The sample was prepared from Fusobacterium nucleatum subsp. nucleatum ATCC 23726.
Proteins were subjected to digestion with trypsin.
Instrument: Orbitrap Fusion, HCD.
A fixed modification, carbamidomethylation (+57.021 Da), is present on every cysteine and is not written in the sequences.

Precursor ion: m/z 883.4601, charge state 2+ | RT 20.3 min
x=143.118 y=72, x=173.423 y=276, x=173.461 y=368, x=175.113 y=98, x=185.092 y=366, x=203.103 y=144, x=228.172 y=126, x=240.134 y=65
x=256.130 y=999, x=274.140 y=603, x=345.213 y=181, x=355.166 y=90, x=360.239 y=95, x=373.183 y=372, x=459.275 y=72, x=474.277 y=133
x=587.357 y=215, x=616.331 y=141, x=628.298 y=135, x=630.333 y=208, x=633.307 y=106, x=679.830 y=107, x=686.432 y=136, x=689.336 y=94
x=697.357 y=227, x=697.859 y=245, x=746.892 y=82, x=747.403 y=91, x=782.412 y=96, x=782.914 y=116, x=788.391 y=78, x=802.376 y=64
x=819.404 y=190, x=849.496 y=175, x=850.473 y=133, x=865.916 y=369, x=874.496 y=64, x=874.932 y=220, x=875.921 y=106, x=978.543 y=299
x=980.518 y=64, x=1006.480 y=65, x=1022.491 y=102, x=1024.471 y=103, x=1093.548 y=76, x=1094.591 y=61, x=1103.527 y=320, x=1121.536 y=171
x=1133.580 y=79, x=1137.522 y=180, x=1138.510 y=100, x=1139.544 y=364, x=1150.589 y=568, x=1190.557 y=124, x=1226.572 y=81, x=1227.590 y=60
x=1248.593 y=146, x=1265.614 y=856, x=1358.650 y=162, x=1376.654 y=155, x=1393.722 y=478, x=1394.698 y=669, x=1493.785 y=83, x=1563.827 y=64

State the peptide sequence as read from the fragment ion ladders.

Given a precursor m/z of 883.4601 and a charge of 2+, the neutral mass equals 1764.906 Da.

y ladder as read from the C-terminus, with water plus a proton (19.018) as the base:
y? 360.239: +341.221 = a gap, left open
y? 474.277: +114.038 = N
y? 587.357: +113.080 = L/I
y? 686.432: +99.075 = V
y? 849.496: +163.064 = Y
y? 978.543: +129.047 = E
y? 1150.589: +172.046 = a gap that fits D + G (order open)
y? 1265.614: +115.025 = D
y? 1393.722: +128.108 = K
y? 1563.827: +170.105 = a gap that fits A + V, or G + L/I (order open)
Between the last y ion and the whole peptide (MH+): 202.09 = a gap that fits A + M, or T + T (order open)

b ions: N-terminus first, starting mass one proton (1.007):
b2 203.103: +202.096 = a gap that fits A + M, or T + T (order open)
b3 274.140: +71.037 = A
b? 616.331: +342.191 = a gap that fits R + W (order open)
b? 788.391: +172.060 = a gap that fits D + G (order open)

Given the precursor mass, the b ion at 274.140 and the y ion at 1393.722 break bonds that are 99.06 apart: V

From these steps alone: {202.096}AVKD{172.060}EYVLN{341.221}. L is written for L/I.

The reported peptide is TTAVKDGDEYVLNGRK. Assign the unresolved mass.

TT accounts for the 202.096 gap (calc. 202.095).
GD accounts for the 172.060 gap (calc. 172.048).
GRK accounts for the 341.221 gap (calc. 341.218).
Its calculated mass is 1764.901 Da, and the precursor gives 1764.906.

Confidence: 99%
Peak labels:
mz,ion
185.092,b2-H2O
203.103,b2
228.172,VK internal
256.130,b3-H2O
274.140,b3
360.239,y3
474.277,y4
587.357,y5
616.331,b6
633.307,y11++
686.432,y6
697.357,y12++
697.859,y12++ isotope
746.892,y13++
782.412,y14++
782.914,y14++ isotope
788.391,b8
849.496,y7
874.932,prec-NH3++
978.543,y8
1093.548,y9
1133.580,y10-NH3
1150.589,y10
1248.593,y11-NH3
1265.614,y11
1393.722,y12
1563.827,y14